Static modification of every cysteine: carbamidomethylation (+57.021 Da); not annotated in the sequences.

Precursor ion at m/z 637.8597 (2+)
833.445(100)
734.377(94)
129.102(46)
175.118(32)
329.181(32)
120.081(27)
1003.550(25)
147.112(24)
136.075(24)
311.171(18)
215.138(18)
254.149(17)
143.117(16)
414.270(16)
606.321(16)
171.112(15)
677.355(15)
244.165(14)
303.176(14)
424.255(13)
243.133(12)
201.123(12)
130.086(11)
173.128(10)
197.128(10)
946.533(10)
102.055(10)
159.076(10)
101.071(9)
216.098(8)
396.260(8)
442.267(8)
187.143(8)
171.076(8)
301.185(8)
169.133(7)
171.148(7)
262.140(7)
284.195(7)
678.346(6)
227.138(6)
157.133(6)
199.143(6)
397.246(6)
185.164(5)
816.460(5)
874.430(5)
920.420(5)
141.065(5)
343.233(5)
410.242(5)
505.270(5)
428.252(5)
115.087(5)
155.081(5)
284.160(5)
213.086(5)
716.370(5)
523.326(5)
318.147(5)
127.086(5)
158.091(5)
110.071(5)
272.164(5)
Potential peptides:
- GTLGIVGATTTQR | 0.99
Elemental formula: C53H95N17O19 | Calculated monoisotopic mass: 1273.6990 Da | Mass error: +4.6 ppm | Explained intensity: 62% | Bonds covered: 10 of 12 | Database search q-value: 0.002 | From protein: Periostin (POSTN, Q15063) | Position in protein: 103-115 | Taxon: Homo sapiens | Measured neutral mass: 1273.705 Da | Peptide ends: one end was not made by the enzyme | Order not fixed by the main ion series: G1-T2
Fragment matches:
y1 175.118
y2 303.176
y4 505.270
y5 606.321
y6 677.355
y7 734.377
y8 833.445
y9 946.533
y10 1003.550
b2 159.076
b4 329.181
b5 442.267
y1-NH3 158.091
y7-H2O 716.370
b2-H2O 141.065
b3-H2O 254.149
b4-H2O 311.171
b5-H2O 424.255
b6-H2O 523.326
a3 244.165
a4 301.185
a5 414.270
internal-LG-CO 143.117
internal-LG 171.112
internal-TL-CO 187.143
internal-TL-H2O 197.128
internal-TL 215.138
internal-LGI 284.195
imm. Q 101.071

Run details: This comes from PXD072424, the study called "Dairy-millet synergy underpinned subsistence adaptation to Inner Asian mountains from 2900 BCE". The sample was prepared from Homo sapiens. Sample conditions: material: dental calculus; extract: EDTA demineralization, FASP tryptic digest. The peptides come from proteins digested with trypsin. The instrument in this experiment was Q Exactive HF.